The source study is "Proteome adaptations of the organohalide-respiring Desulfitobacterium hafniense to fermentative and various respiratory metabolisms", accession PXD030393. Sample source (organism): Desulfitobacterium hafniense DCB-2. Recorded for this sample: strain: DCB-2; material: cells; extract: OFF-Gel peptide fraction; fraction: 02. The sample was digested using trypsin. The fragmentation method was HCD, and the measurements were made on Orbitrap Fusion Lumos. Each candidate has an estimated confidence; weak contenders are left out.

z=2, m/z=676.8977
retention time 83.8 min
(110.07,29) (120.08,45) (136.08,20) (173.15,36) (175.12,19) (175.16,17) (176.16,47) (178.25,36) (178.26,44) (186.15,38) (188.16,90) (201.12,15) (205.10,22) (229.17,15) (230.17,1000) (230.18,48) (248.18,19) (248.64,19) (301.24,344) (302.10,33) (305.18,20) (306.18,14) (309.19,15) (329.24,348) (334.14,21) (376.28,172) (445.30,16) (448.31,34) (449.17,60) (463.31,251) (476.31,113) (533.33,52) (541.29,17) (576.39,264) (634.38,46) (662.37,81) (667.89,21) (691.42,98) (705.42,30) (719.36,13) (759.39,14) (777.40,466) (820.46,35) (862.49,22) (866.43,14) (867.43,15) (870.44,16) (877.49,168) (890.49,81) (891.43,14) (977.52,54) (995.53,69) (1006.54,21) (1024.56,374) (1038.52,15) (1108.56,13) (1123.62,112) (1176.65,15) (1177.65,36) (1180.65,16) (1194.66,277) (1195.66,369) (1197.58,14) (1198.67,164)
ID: [TMT6plex]-VFGEDISK[TMT6plex], confident, 99%
Mods: a TMT 6/10/11-plex tag on the N-terminus and a TMT 6/10/11-plex tag on K8 | Chemical formula: C56[13C]8H103N11[15N]2O18 | Theoretical neutral mass: 1351.7753 Da | Error: +4.1 ppm | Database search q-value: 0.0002 | Protein: Radical SAM domain protein (Dhaf_2925, B8FYM5) | Organism: Desulfitobacterium hafniense | Precursor neutral mass: 1351.781 Da | Stretches of unproven order: none
Ions assigned: cleaved tag (230.17), b5 (777.40), y7 (1024.56), b1 (329.24), a1 (301.24), y3 (576.39), y2 (463.31), y1 (376.28), y6 (877.49), b2 (476.31), y4 (691.42), b4 (662.37), b6 (890.49), int(FGED) (449.17), b7 (977.52), b3 (533.33), a4 (634.38), imm(F) (120.08), y5 (820.46), a2 (448.31), int(GED) (302.10), a6 (862.49), int(FG) (205.10), prec-18^2 (667.89), y7-18 (1006.54), int(FGE) (334.14), y2-18 (445.30), int(IS) (201.12), b5-18 (759.39)